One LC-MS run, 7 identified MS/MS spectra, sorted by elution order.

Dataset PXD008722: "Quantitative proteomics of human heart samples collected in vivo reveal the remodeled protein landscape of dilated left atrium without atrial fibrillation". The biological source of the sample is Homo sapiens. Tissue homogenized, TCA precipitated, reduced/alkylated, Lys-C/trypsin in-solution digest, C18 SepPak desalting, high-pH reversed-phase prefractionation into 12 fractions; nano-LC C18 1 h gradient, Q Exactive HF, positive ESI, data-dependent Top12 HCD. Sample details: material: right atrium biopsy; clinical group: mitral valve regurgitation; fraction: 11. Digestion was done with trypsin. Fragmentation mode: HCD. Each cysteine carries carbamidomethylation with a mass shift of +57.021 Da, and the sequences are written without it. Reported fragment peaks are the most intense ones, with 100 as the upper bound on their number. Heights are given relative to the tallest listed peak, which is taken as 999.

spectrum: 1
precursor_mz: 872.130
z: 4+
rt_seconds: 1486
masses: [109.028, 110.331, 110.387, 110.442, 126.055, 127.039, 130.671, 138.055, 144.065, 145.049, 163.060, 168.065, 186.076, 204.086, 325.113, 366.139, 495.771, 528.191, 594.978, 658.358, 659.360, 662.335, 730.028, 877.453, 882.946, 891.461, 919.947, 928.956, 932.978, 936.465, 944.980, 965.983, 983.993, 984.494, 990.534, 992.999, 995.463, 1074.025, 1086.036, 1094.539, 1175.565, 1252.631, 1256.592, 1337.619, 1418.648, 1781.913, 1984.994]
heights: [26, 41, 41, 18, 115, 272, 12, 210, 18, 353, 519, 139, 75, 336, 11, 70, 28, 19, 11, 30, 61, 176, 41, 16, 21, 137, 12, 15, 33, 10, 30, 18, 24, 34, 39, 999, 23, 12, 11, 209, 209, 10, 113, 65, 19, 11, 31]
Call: TN(HexNAc2Hex8)VSKFDLPNREAYK with an M+1 precursor
ID confidence: 90%
Modifications: an N-glycan of composition HexNAc2Hex8 on N2 | Explained intensity: 64% | Protein match: Sarcalumenin (SRL, Q86TD4) | Residues whose order the peaks leave open: T1-K5, F6-D7, P9-K15
Ions assigned: oxonium HexNAc fragment (138.055), oxonium HexNAc fragment (144.065), oxonium HexNAc-2H2O (168.065), oxonium HexNAc-H2O (186.076), oxonium HexNAc (204.086), oxonium HexHexNAc (366.139), y8²⁺ (495.771), oxonium Hex2HexNAc (528.191), b6-H2O (659.360), Y1³⁺ (662.335), Y2³⁺ (730.028), y7 (877.453), Y0²⁺ (891.461), y8 (990.534), Y1²⁺ (992.999), Y2²⁺ (1094.539), Y3²⁺ (1175.565), y10 (1252.631), Y4²⁺ (1256.592), Y5²⁺ (1337.619), Y0 (1781.913), Y1 (1984.994)

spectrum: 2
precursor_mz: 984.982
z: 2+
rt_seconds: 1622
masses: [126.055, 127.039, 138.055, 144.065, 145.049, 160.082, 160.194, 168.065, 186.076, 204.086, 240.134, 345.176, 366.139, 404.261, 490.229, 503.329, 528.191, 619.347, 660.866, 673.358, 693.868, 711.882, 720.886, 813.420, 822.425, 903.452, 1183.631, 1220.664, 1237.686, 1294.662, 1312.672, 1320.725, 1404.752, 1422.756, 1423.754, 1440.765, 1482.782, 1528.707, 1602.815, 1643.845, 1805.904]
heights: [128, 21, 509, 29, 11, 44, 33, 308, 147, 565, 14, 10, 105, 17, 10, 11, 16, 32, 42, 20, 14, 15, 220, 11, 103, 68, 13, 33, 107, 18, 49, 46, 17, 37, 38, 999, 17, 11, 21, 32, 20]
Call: GSLSYLN(HexNAc2Hex2)VTRK with an M+1 precursor
ID confidence: 90%
Modifications: an N-glycan of composition HexNAc2Hex2 on N7 | Explained intensity: 84% | Protein match: Cathepsin D (CTSD, P07339) | Residues whose order the peaks leave open: G1-S4, Y5-N7, T9-K11
Ions assigned: oxonium HexNAc fragment (138.055), oxonium HexNAc fragment (144.065), oxonium HexNAc-2H2O (168.065), oxonium HexNAc-H2O (186.076), oxonium HexNAc (204.086), b3-H2O (240.134), b4 (345.176), oxonium HexHexNAc (366.139), y3 (404.261), b5-H2O (490.229), y4 (503.329), oxonium Hex2HexNAc (528.191), Y0²⁺ (619.347), Y1²⁺ (720.886), Y2²⁺ (822.425), Y3²⁺ (903.452), Y0 (1237.686), Y1 (1440.765), Y2 (1643.845), Y3 (1805.904)

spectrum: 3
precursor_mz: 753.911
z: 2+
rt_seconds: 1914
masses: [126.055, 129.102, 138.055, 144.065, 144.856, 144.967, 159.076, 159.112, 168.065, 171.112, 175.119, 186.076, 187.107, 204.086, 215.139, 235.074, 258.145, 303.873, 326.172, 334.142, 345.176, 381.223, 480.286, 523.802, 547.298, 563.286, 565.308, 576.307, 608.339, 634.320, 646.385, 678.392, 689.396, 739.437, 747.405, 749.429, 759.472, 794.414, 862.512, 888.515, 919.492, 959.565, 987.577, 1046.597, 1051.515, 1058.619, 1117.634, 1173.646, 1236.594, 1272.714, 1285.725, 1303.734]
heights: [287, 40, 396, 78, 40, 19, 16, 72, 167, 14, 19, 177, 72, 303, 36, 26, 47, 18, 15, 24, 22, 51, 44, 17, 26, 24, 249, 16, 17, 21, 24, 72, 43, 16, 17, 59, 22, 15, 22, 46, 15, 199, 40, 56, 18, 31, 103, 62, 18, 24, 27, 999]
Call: SVASPLALPSPHK plus O-linked sugar of composition HexNAc1 (+203.079 Da), site not determined
ID confidence: 90%
Ions assigned: y1-H2O (129.102), oxonium HexNAc fragment (138.055), oxonium HexNAc fragment (144.065), internal AS (159.076), a2 (159.112), oxonium HexNAc-2H2O (168.065), internal VA (171.112), oxonium HexNAc-H2O (186.076), b2 (187.107), oxonium HexNAc (204.086), b3 (258.145), b4 (345.176), y3 (381.223), y9²⁺ (480.286), y10²⁺ (523.802), y5-H2O (547.298), y5 (565.308), b7-H2O (608.339), y6 (678.392), b8 (739.437), y7 (749.429), y8 (862.512), y9 (959.565), y10 (1046.597), y11 (1117.634), Y0 (1303.734)

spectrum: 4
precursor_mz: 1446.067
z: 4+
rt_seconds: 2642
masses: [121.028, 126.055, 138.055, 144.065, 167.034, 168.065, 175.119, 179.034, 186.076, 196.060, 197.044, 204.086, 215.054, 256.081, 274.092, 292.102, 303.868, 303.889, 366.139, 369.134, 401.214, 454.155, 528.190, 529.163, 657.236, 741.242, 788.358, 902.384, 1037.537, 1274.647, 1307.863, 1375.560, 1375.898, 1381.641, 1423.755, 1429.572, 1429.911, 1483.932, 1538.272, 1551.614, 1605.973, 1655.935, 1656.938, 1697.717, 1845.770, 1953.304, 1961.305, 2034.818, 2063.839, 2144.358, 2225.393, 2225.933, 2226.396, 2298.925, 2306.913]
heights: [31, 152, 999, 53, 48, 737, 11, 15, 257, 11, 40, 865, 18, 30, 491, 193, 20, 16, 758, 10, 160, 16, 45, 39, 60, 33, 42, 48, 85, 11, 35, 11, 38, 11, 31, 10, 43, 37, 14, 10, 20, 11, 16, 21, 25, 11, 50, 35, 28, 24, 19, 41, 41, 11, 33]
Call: ACHCPDAGGELICYQLPGCHGNFSDAEEGDPER, glycosylated (about 2061 Da of glycan, composition uncertain), taking the precursor as the M+2 isotope peak
ID confidence: 90%
Ions assigned: oxonium HexNAc fragment (138.055), oxonium HexNAc fragment (144.065), oxonium HexNAc-2H2O (168.065), y1 (175.119), oxonium HexNAc-H2O (186.076), oxonium HexNAc (204.086), b4-H2O²⁺ (256.081), oxonium HexHexNAc (366.139), b3 (369.134), y3 (401.214), oxonium Hex2HexNAc (528.190), b4 (529.163), b6 (741.242), y8 (902.384), Y1³⁺ (1307.863), Y2³⁺ (1375.560), Y2³⁺ 13C (1375.898), Y3³⁺ (1429.572), Y3³⁺ 13C (1429.911), b16 (1845.770), Y1²⁺ (1961.305)

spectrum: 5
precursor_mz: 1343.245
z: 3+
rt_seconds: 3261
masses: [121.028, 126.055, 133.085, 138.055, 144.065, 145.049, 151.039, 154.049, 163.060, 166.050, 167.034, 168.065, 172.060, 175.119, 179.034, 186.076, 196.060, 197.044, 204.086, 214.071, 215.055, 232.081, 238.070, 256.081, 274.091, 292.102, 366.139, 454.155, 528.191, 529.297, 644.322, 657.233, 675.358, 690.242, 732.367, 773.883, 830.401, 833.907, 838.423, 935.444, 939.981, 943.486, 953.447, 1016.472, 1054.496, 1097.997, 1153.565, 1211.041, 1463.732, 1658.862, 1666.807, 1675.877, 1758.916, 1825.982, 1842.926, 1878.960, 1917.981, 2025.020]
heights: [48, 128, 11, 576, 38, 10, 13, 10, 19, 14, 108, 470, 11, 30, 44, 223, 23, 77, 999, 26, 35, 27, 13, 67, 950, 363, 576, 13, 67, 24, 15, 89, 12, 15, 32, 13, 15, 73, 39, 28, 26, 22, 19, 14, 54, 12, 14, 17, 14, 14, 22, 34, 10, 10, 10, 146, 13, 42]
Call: VLPVN(HexNAc4Hex5Fuc1NeuAc2)VTDYCQLVR with an M+1 precursor
ID confidence: 90%
Modifications: an N-glycan of composition HexNAc4Hex5Fuc1NeuAc2 on N5 | Explained intensity: 83% | Protein match: Fibrillin-1 (FBN1, P35555) | Residues whose order the peaks leave open: V1-L2, P3-N5, C10-V13
Ions assigned: oxonium HexNAc fragment (138.055), oxonium HexNAc fragment (144.065), oxonium HexNAc-2H2O (168.065), y1 (175.119), oxonium HexNAc-H2O (186.076), oxonium HexNAc (204.086), oxonium NeuAc-H2O (274.091), oxonium NeuAc (292.102), oxonium HexHexNAc (366.139), oxonium Hex2HexNAc (528.191), oxonium HexHexNAcNeuAc (657.233), y5 (675.358), y12²⁺ (732.367), y6 (838.423), y7-H2O (935.444), Y1²⁺ (939.981), y7 (953.447), y8 (1054.496), y9 (1153.565), y12 (1463.732), Y0 (1675.877), Y1 (1878.960), Y1+Fuc (2025.020)

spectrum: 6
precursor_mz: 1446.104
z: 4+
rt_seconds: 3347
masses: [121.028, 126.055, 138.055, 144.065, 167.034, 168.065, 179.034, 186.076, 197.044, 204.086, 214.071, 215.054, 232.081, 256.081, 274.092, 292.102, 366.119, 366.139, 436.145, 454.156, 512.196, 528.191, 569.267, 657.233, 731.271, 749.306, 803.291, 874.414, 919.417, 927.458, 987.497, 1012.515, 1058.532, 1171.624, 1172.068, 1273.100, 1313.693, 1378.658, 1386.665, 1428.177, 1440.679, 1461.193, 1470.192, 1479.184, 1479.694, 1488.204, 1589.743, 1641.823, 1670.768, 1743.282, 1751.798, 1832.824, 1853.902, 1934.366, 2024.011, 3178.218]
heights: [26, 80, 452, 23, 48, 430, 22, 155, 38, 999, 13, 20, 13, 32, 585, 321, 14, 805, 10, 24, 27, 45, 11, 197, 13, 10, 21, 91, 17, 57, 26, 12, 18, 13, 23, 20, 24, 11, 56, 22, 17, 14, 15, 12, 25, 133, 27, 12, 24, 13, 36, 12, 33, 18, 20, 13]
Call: N(HexNAc5Hex6Fuc1NeuAc3)ISDGFDGIPDNVDAALALPAHSYSGR with an M+2 precursor
ID confidence: 90%
Modifications: an N-glycan of composition HexNAc5Hex6Fuc1NeuAc3 on N1 | Explained intensity: 90% | Protein match: Vitronectin (VTN, P04004) | Residues whose order the peaks leave open: N1-I2, S3-D4, G5-D7, G8-I9, P10-D11, N12-D14, P20-H22, S23-R27
Ions assigned: oxonium HexNAc fragment (138.055), oxonium HexNAc fragment (144.065), oxonium HexNAc-2H2O (168.065), oxonium HexNAc-H2O (186.076), oxonium HexNAc (204.086), oxonium NeuAc-H2O (274.092), oxonium NeuAc (292.102), oxonium HexHexNAc (366.139), oxonium HexHexNAcFuc (512.196), oxonium Hex2HexNAc (528.191), y5 (569.267), oxonium HexHexNAcNeuAc (657.233), b7 (749.306), y8 (874.414), b9 (919.417), y18²⁺ (927.458), y9 (987.497), y20²⁺ (1012.515), y10 (1058.532), y11 (1171.624), y23²⁺ (1172.068), y25²⁺ (1273.100), y13 (1313.693), Y0²⁺ (1386.665), Y1²⁺ (1488.204), Y2²⁺ (1589.743), y16 (1641.823), Y3²⁺ (1670.768), Y4²⁺ (1751.798), Y5²⁺ (1832.824), y18 (1853.902), y20 (2024.011)

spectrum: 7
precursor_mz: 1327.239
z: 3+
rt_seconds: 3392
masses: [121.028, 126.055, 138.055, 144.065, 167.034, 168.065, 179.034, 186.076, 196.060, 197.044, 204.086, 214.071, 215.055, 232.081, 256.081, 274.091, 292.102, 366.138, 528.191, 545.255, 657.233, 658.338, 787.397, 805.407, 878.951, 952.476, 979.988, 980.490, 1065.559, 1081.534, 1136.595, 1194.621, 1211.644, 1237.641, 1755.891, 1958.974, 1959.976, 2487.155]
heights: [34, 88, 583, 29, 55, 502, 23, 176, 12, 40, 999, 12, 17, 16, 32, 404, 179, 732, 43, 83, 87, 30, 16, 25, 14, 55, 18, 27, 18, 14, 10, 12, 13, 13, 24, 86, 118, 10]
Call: YLGNATAIFFLPDEGK plus an N-glycan near 2223 Da; its composition is open, taking the precursor as the M+1 isotope peak
ID confidence: 90%
Ions assigned: oxonium HexNAc fragment (138.055), oxonium HexNAc fragment (144.065), oxonium HexNAc-2H2O (168.065), oxonium HexNAc-H2O (186.076), oxonium HexNAc (204.086), oxonium HexHexNAc (366.138), oxonium Hex2HexNAc (528.191), y5 (545.255), y6 (658.338), b8-NH3 (787.397), y7 (805.407), y8 (952.476), Y1²⁺ (979.988), Y1²⁺ 13C (980.490), y9 (1065.559), b10-NH3 (1081.534), y10 (1136.595), b11-NH3 (1194.621), b11 (1211.644), y11 (1237.641), Y0 (1755.891), Y1 (1958.974), Y1 13C (1959.976)